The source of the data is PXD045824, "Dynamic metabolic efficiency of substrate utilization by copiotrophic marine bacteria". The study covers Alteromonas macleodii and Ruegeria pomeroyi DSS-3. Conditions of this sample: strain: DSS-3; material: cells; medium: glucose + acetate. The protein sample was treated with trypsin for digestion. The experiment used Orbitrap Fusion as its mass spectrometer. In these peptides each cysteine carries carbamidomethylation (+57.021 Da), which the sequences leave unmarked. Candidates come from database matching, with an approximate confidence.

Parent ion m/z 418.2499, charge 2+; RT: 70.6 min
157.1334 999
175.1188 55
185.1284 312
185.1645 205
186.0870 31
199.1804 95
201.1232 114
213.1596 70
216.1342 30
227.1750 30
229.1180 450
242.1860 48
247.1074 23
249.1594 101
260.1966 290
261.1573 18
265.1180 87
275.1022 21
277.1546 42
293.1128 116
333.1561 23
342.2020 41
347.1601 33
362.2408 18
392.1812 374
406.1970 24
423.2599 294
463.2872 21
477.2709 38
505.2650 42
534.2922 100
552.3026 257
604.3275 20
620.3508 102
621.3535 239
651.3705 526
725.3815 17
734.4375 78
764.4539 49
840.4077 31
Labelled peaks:
ion	m/z
y2 +LK	260.1966
y3 +Y	423.2599
y4 +E	552.3026
y5 +V	651.3705
y6 +L	764.4539
b2 +AL	185.1284
y2-H2O	242.1860
y4-H2O	534.2922
a2	157.1334
internal LV-CO	185.1645
internal VE-CO	201.1232
internal LV	213.1596
internal VE	229.1180
internal YL-CO	249.1594
internal EY-CO	265.1180
internal EY-H2O	275.1022
internal YL	277.1546
internal EY	293.1128
internal LVE	342.2020
internal VEY	392.1812
internal EYL	406.1970
internal LVEY	505.2650
Possible identities:
#1 ALVEYLK, almost certain
Modified residues: none | Error: +0.2 ppm | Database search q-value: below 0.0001 | Species: Ruegeria pomeroyi | Measured neutral mass: 834.485 Da | Stretches of unproven order: L6-K7
Another precursor seems to contribute: IILADDFTSKK, charge 3, m/z 417.57; its peaks: b2 227.1750, y3 362.2408, y4 463.2872, y6 725.3815, y7 840.4077